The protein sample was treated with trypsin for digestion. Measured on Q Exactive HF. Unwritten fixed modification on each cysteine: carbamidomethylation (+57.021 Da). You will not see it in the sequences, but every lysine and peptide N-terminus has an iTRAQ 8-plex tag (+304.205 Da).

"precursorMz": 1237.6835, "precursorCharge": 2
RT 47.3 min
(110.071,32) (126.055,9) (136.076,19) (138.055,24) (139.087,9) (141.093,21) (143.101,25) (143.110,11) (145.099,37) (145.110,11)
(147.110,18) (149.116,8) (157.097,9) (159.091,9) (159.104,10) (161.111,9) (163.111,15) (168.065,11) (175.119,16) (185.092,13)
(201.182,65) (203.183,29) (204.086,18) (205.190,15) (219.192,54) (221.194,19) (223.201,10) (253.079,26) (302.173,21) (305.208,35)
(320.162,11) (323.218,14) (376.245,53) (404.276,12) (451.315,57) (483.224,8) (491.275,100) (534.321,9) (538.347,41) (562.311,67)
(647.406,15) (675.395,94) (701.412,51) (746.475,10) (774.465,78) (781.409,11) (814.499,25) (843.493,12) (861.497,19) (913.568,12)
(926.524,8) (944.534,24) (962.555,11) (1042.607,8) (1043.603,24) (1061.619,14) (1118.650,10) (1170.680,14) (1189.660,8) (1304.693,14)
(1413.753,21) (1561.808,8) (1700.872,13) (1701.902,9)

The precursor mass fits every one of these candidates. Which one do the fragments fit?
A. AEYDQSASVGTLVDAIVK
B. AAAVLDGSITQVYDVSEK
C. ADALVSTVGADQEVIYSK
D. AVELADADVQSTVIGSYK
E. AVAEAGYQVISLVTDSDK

Choose C, ADALVSTVGADQEVIYSK. Number of matched b and y ions: 2 for A, 2 for B, 21 for C, 3 for D and 3 for E.

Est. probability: 99%
Explained peaks: 451.315 is y1+ +K, 538.347 is y2+ +S, 701.412 is y3+ +Y, 814.499 is y4+ +I, 913.568 is y5+ +V, 1042.607 is y6+ +E, 1170.680 is y7+ +Q, 1413.753 is y10+ +GAD, 1700.872 is y13+ +STV, 376.245 is b1+ +A, 491.275 is b2+ +D, 562.311 is b3+ +A, 675.395 is b4+ +L, 774.465 is b5+ +V, 861.497 is b6+ +S, 962.555 is b7+ +T, 1061.619 is b8+ +V, 1118.650 is b9+ +G, 1189.660 is b10+ +A, 1304.693 is b11+ +D, 1561.808 is b13+ +QE, 843.493 is b6-H2O+, 944.534 is b7-H2O+, 1043.603 is b8-H2O+, 534.321 is a3+, 647.406 is a4+, 746.475 is a5+, 157.097 is int. VG, 136.076 is imm(Y)